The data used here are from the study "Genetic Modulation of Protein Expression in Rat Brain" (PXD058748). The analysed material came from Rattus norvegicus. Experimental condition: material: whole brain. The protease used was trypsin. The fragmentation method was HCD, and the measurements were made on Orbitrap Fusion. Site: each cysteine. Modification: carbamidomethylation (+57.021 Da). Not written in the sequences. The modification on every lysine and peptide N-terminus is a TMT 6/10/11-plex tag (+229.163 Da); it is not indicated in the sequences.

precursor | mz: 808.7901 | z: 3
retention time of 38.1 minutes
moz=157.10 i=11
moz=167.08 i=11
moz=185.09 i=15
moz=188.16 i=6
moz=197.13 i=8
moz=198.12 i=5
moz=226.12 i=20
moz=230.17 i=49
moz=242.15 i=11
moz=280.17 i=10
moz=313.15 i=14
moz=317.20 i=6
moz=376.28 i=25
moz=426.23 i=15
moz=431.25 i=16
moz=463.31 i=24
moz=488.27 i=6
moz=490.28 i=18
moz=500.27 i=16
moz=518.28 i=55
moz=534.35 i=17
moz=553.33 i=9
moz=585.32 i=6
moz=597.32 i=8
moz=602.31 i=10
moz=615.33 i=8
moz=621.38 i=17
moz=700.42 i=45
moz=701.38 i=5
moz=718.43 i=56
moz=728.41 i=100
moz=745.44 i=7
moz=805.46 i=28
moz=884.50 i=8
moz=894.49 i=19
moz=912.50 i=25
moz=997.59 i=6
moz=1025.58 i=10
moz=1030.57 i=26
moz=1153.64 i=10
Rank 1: SNSPLPSIQLQPQSPSASK
Confidence in the match: 99%
Modified residues: only the fixed ones; Molecular formula: C100[13C]8H180N26[15N]2O34; Error: +2.4 ppm; Intensity explained: 91%; Neutral mass: 2423.348 Da; Order taken from the database: P6-S7, L10-Q11, P12-Q13
Assignments:
moz=157.10 i=11 label=internal SP-CO
moz=167.08 i=11 label=internal SP-H2O
moz=185.09 i=15 label=internal SP
moz=188.16 i=6 label=?
moz=197.13 i=8 label=?
moz=198.12 i=5 label=internal QP-CO
moz=226.12 i=20 label=internal QP
moz=230.17 i=49 label=cleaved tag
moz=242.15 i=11 label=internal IQ
moz=280.17 i=10 label=?
moz=313.15 i=14 label=internal PQS
moz=317.20 i=6 label=b1
moz=376.28 i=25 label=y1
moz=426.23 i=15 label=internal PSIQ
moz=431.25 i=16 label=b2
moz=463.31 i=24 label=y2
moz=488.27 i=6 label=?
moz=490.28 i=18 label=a3
moz=500.27 i=16 label=b3-H2O
moz=518.28 i=55 label=b3
moz=534.35 i=17 label=y3
moz=553.33 i=9 label=?
moz=585.32 i=6 label=?
moz=597.32 i=8 label=b4-H2O
moz=602.31 i=10 label=?
moz=615.33 i=8 label=b4
moz=621.38 i=17 label=y4
moz=700.42 i=45 label=y5-H2O
moz=701.38 i=5 label=?
moz=718.43 i=56 label=y5
moz=728.41 i=100 label=b5
moz=745.44 i=7 label=?
moz=805.46 i=28 label=y6
moz=884.50 i=8 label=a7
moz=894.49 i=19 label=b7-H2O
moz=912.50 i=25 label=b7
moz=997.59 i=6 label=a8
moz=1025.58 i=10 label=b8
moz=1030.57 i=26 label=y8
moz=1153.64 i=10 label=b9